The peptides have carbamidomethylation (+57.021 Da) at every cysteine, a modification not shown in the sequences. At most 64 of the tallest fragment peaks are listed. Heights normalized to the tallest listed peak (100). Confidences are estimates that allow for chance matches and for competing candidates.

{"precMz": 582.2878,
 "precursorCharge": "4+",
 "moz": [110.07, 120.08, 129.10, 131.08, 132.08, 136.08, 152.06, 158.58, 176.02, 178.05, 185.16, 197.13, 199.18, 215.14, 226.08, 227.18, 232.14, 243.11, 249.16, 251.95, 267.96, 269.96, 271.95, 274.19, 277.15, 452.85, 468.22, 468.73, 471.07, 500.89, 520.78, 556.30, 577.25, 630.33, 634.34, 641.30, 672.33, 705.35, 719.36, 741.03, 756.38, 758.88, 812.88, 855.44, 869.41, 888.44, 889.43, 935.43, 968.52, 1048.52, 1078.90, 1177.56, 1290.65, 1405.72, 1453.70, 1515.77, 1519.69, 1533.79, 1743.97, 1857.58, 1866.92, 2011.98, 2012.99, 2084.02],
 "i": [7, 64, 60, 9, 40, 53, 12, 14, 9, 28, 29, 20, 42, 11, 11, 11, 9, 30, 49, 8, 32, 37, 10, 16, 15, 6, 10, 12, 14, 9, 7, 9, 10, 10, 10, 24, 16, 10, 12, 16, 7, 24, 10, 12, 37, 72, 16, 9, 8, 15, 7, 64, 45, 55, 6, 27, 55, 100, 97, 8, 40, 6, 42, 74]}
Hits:
* NQAFKNGEFIEITEKDTEGR 99%
PTMs: none | Molecular formula: C100H156N28O36 | Mass error: -0.7 ppm | Bonds covered: 11 of 19 | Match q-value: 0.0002 | Species: Escherichia coli | Observed mass: 2325.122 Da | Stretches of unproven order: N1-Q2, F4-K5, N6-E8, T13-E14, D16-E18, G19-R20
Identified fragments: y(2) +GR = 232.14, y(5) +DTE = 577.25, y(6) +K = 705.35, y(8) +TE = 935.43, y(8)^2 = 468.22, y(9) +I = 1048.52, y(10) +E = 1177.56, y(11) +I = 1290.65, y(12)^2 +F = 719.36, y(15)^2 +NGE = 869.41, y(17) +FK = 2012.99, y(18) +A = 2084.02, b(2) +NQ = 243.11, b(8) = 889.43, b(2)-17 = 226.08, imm. F = 120.08

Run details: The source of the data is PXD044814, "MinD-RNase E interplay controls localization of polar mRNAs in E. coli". Origin (species): Escherichia coli. Minicells purified and lysed; anti-GFP pull-down of MS2-GFP-bound mRNA-protein complexes; on-bead trypsin digestion, C18 stage tips; nano-UPLC (Easy-nLC1000) 240-min gradient on Q Exactive Plus, HCD; MaxQuant/Perseus analysis. Conditions of this sample: strain: chi1488 (minicell-producing); material: minicells (cell poles); extract: anti-GFP pull-down of MS2-GFP-bound RNA, on-bead tryptic digest. Peptides were produced with trypsin as the protease. Acquisition instrument: Q Exactive Plus. Charge deconvolution was applied to those fragments whose charge was readable.